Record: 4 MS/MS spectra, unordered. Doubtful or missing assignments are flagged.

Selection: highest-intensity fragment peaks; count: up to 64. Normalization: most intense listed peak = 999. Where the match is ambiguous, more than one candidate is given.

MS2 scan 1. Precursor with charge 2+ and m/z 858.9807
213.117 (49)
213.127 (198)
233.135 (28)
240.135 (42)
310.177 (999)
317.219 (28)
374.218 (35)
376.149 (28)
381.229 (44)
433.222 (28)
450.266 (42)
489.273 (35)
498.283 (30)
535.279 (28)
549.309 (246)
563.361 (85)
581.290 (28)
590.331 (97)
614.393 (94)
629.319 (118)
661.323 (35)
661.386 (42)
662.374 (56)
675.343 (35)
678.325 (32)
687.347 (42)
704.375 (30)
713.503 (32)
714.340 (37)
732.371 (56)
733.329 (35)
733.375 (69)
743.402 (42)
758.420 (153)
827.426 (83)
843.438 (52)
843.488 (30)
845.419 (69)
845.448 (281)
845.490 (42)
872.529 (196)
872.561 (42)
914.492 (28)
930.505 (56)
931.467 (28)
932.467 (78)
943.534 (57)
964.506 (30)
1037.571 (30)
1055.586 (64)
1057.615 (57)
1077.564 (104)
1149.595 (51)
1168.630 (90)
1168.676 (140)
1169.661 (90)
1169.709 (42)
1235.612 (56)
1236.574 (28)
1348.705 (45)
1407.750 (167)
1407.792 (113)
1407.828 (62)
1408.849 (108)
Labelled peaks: 213.127 y2 +PP; 310.177 y3 +P; 549.309 y6 +PAA; 872.529 y9 +PLL; 661.323 b6; 845.448 b8 +LA; 1055.586 b10 +PL; 1168.676 b11 +L; 1407.792 b14 +PAA; 827.426 b8-H2O; 1037.571 b10-H2O; 240.135 PAA internal; 563.361 PLLPAA internal
Match: IALTM[+15.9949]DLAPLLPAAPPP
Assignment confidence: fairly high, 90%

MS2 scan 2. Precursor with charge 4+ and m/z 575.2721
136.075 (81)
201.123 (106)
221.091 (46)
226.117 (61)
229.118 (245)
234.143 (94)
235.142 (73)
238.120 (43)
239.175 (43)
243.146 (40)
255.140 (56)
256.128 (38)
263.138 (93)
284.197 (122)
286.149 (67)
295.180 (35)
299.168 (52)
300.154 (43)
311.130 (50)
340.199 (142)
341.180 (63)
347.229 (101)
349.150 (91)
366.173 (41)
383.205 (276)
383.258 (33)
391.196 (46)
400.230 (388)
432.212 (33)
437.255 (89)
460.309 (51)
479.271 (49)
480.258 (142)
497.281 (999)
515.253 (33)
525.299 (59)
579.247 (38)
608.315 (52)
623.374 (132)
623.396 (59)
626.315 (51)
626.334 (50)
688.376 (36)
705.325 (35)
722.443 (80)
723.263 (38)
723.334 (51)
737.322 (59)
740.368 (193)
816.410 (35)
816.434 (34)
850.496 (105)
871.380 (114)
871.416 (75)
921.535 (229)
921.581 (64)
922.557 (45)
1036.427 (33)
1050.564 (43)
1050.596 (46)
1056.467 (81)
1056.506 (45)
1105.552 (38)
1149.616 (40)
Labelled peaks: 432.212 y3 +QER; 579.247 y4 +M[+15.9949]; 737.322 y6 +GT; 525.299 b6; 688.376 b7 +Y; 816.434 b8 +Q; 286.149 y2-H2O; 515.253 y4-CH4SO; 1036.427 y9-CH4SO; 136.075 immonium Y
Match: IPSAVGYQPTLATDM[+15.9949]GTM[+15.9949]QER
Assignment confidence: fairly high, 90%

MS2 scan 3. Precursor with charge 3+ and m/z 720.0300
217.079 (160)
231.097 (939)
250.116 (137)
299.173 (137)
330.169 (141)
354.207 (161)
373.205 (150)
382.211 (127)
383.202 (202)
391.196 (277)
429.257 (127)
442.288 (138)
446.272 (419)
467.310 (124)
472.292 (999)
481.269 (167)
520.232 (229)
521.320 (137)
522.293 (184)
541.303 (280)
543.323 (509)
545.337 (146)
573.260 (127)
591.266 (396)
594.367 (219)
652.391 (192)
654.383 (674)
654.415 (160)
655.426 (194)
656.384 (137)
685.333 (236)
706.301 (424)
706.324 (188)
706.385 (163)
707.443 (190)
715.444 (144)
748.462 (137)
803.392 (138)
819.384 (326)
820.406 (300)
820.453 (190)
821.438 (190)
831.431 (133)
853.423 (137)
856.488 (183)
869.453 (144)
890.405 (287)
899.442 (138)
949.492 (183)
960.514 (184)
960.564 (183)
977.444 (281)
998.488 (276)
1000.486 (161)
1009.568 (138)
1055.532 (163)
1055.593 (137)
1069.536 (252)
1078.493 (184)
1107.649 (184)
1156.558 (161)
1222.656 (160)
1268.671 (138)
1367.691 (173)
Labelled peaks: 391.196 y3 +SER; 520.232 y4 +E; 591.266 y5 +A; 706.301 y6 +D; 819.384 y7 +L; 890.405 y8 +A; 977.444 y9 +S; 1078.493 y10 +T; 652.391 b6; 1009.568 b9 +LDE; 1268.671 b12 +ATS; 573.260 y5-H2O; 522.293 b5-NH3; 748.462 b7-NH3; 299.173 a3; 373.205 TSAL internal
Match: QPTVLILDEATSALDAESER
Assignment confidence: high, 99%

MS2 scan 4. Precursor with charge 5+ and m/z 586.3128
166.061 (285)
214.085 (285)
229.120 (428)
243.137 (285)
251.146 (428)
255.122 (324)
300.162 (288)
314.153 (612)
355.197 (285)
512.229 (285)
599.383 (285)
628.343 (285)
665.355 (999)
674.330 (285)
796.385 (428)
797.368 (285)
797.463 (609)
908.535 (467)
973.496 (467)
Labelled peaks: 599.383 y5; 797.463 y7 +PT; 251.146 b2 +IH; 665.355 b6
Match: IHISDVMPTDLPGLEDLGVQPTPLELK
Assignment confidence: low, 60%

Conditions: Species of origin: Mus musculus. The study asks whether trimethylamine N-oxide (TMAO), elevated when brown adipose tissue fails in heart failure, impairs cardiac mitochondria. Cardiac mitochondrial fractions from wild-type mice infused with TMAO or PBS were separated by SDS-PAGE; each lane was cut into 7 gel sections and each section digested and injected in duplicate. Proteolytic enzyme: trypsin. The instrument used was TripleTOF 5600.